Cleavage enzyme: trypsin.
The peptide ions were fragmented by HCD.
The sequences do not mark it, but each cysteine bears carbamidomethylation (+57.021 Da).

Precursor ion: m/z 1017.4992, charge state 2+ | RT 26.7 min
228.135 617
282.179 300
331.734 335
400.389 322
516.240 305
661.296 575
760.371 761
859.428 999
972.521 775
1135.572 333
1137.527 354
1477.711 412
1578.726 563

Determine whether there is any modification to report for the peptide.
No, there is none to report.

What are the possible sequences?
LNVETNNNYIVVDENQR [0.99]

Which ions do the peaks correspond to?
228.135 [b2], 661.296 [y5], 760.371 [y6], 859.428 [y7], 972.521 [y8], 1135.572 [y9], 1477.711 [y12], 1578.726 [y13]

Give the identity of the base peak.
m/z 859.428 is labelled y7, which refers to the last 7 residues (VVDENQR), charge 1+.

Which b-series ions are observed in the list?
b2.

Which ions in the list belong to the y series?
y5, y6, y7, y8, y9, y12 and y13.